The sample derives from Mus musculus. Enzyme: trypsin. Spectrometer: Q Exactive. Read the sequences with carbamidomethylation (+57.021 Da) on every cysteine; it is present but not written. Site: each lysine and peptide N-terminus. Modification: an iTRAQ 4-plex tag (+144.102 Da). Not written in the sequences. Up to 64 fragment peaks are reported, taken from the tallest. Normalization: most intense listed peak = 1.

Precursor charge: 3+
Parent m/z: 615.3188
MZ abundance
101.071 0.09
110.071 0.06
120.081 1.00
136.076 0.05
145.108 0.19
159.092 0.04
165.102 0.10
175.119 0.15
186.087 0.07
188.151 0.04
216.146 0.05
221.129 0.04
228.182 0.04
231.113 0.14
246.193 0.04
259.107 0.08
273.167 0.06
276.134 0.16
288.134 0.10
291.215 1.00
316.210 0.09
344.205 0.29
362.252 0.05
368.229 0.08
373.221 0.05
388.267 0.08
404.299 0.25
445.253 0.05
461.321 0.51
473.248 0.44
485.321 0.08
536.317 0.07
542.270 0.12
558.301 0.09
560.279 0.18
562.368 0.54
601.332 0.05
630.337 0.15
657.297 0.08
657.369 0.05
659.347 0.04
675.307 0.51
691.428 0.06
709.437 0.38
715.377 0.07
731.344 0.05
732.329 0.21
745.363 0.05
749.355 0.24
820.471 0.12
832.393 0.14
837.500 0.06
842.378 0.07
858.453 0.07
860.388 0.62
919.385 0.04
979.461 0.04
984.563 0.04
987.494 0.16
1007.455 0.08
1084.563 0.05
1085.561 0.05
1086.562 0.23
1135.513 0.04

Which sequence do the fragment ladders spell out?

From precursor m/z 615.3188 and charge 3+, the neutral mass comes to 1842.935 Da.

Series: y; read from: C-terminus; start: water plus a proton (19.018):
y1 291.215: +272.197 = K(+144.10)
y2 404.299: +113.084 = L/I
y3 461.321: +57.022 = G
y4 562.368: +101.047 = T
y5 709.437: +147.069 = F
y6 837.500: +128.063 = Q
y7 984.563: +147.063 = F
Subtract the last y ion from the whole peptide (MH+): 859.38 = a gap of unknown composition

b series read N-terminus first; origin at a proton (1.007):
b1 216.146: +215.139 = A with the terminal +144.10
b2 273.167: +57.021 = G
b3 344.205: +71.038 = A
b4 473.248: +129.043 = E
b5 560.279: +87.031 = S
b6 675.307: +115.028 = D
b7 732.329: +57.022 = G
b8 860.388: +128.059 = Q
b9 1007.455: +147.067 = F
b10 1135.513: +128.058 = Q

Assigned peptide AGAESDGQFQFTGIK, theoretical mass 1842.936 Da. Telling L from I takes more than these masses.

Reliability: firm
Fragment ions: y1 (291.215), y2 (404.299), y3 (461.321), y4 (562.368), y5 (709.437), y6 (837.500), y7 (984.563), b1 (216.146), b2 (273.167), b3 (344.205), b4 (473.248), b5 (560.279), b6 (675.307), b7 (732.329), b8 (860.388), b9 (1007.455), b10 (1135.513), y5-H2O (691.428), y6-NH3 (820.471), b5-H2O (542.270), b6-H2O (657.297), b8-H2O (842.378), a1 (188.151), a3 (316.210), a4 (445.253), a8 (832.393), a9 (979.461), int GQ (186.087), int QF (276.134), immonium Q (101.071), immonium F (120.081), cleaved tag (145.108)